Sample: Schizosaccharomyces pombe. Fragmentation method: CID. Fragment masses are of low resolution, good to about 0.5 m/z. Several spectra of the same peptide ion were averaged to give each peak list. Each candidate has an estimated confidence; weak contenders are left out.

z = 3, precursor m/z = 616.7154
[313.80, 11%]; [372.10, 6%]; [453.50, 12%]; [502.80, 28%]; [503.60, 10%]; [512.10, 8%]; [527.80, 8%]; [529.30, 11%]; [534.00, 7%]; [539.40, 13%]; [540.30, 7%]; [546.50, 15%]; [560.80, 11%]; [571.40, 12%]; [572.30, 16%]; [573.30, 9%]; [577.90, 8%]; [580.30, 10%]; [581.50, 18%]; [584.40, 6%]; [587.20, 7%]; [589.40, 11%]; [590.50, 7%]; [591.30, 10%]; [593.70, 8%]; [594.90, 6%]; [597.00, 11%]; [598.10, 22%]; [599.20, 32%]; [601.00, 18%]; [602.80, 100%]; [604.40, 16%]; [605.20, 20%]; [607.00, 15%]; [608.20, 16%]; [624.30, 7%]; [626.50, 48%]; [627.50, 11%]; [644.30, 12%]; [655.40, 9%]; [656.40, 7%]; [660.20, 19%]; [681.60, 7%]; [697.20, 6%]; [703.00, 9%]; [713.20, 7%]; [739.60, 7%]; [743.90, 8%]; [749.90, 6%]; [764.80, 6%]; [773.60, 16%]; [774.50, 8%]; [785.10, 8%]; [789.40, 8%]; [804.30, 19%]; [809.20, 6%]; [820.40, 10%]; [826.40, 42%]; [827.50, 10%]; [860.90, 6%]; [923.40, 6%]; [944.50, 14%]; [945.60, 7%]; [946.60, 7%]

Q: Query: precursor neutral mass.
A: Multiplying (m/z − 1.00728) by 3 gives a neutral mass of 1847.124 Da.

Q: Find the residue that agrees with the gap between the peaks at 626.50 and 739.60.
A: The peaks are 113.10 apart, matching leucine or isoleucine (L/I) with residue mass 113.08.

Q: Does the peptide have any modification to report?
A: No.

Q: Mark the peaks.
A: y4 = 529.30 | y5 +P = 626.50 | y5^2+ = 313.80 | y6 +L = 739.60 | y7 +S = 826.40 | y11^2+ = 607.00 | y12^2+ +P = 655.40 | y15^2+ +IAL = 804.30 | b5 = 539.40 | b15^2+ = 773.60 | b9-H2O^2+ = 453.50 | b11-H2O^2+ = 546.50 | b12-H2O^2+ = 602.80 | y5 isotope = 627.50 | y7 isotope = 827.50

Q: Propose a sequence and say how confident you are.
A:
1) LQIALPSVTVSLPLLQR, very strong

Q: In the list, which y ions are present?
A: y4, y5, y6, y7, y11, y12 and y15.